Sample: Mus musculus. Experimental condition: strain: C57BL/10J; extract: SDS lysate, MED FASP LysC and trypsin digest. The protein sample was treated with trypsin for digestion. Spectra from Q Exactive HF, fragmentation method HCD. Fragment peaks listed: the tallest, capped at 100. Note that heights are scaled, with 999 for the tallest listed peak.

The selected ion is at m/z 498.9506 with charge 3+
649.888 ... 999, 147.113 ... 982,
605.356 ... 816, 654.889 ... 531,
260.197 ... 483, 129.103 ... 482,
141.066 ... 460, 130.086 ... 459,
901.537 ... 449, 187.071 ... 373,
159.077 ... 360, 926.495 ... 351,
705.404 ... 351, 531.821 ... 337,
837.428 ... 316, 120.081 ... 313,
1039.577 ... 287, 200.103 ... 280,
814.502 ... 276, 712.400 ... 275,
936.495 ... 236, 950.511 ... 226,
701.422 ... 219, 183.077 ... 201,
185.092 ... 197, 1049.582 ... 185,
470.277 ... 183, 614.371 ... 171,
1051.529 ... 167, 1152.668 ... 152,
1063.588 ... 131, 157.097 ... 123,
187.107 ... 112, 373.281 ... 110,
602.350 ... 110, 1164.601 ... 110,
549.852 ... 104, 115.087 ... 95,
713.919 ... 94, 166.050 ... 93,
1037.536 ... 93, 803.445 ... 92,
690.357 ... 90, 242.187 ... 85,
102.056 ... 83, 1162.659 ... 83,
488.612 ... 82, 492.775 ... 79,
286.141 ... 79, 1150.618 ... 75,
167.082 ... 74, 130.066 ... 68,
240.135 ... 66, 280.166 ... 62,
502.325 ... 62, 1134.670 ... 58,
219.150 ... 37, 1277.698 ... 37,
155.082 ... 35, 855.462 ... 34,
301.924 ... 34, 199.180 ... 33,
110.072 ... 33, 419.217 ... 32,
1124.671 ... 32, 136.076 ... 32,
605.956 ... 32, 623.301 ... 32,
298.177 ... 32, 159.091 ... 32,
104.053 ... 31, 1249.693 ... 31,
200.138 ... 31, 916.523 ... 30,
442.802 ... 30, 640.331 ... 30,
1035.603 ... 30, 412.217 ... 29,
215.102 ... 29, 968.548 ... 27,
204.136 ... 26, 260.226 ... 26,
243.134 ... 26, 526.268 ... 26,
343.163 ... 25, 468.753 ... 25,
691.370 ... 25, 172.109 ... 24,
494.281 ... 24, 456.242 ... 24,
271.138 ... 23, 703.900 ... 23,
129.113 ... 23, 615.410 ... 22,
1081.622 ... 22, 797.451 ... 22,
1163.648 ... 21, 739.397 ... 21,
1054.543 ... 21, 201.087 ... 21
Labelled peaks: 102.056 = immonium E; 120.081 = immonium F; 129.103 = y1-H2O; 129.113 = immonium R; 130.086 = y1-NH3; 147.113 = y1; 159.077 = a2; 187.071 = b2; 242.187 = y2-H2O; 260.197 = y2; 286.141 = b3; 373.281 = y3; 502.325 = y4; 531.821 = y9^2+; 605.356 = y10^2+; 615.410 = y5; 654.889 = y11^2+; 712.400 = y12^2+
Hits:
1) ADVFSRFGIEIIK: near certain, 99%
Mods: none | Monoisotopic mass: 1493.8242 Da | Explained intensity: 40% | Backbone bonds with an ion: 9 of 12 | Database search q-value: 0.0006 | Protein: SURP and G-patch domain-containing protein 2 (Sugp2, Q8CH09) | Position in protein: 312-324 | Organism: Mus musculus | Measured neutral mass: 1493.830 Da